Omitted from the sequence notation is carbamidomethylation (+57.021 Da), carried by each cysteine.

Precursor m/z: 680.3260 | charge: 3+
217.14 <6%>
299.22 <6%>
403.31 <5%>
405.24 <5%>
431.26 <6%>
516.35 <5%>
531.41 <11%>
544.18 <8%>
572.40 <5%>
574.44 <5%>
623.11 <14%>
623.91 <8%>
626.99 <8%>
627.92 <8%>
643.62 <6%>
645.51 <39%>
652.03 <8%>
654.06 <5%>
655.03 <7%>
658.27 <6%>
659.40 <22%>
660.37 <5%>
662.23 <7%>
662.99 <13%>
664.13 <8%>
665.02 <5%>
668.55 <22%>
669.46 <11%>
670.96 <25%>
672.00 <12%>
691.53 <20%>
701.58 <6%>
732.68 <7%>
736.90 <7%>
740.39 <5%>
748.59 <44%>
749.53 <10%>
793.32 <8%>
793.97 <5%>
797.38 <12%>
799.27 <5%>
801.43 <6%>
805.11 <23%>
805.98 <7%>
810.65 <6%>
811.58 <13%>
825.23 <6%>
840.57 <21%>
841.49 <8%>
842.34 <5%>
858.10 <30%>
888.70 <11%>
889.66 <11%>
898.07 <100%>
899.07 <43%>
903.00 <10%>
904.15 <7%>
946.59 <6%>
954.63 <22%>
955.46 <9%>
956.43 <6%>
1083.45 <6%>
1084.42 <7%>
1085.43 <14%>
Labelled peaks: 668.55 = y5, 797.38 = y6 +E, 662.99 = y11²⁺, 691.53 = y12²⁺ +G, 748.59 = y13²⁺ +N, 805.11 = y14²⁺ +L, 840.57 = y15²⁺ +A, 898.07 = y16²⁺ +D, 954.63 = y17²⁺ +L, 431.26 = b4, 544.18 = b5 +L, 658.27 = b6 +N, 572.40 = b11²⁺, 217.14 = a2, 669.46 = y5 13C
Likeliest peptide: MLDALNGADNKVECAYVR, high, 99%
Modifications: only the fixed ones | Monoisotopic mass: 2037.9612 Da | Error: -2.5 ppm | Organism: Magallana gigas | Stretches of unproven order: A8-K11, C14-R18

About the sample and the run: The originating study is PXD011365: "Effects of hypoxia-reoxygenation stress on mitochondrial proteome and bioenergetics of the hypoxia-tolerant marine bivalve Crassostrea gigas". The sample was prepared from Magallana gigas. Sample conditions: material: gill mitochondria; extract: phosphoprotein-enriched mitochondrial proteins. The proteins had been digested by trypsin. Fragment masses are of low resolution, good to about 0.5 m/z.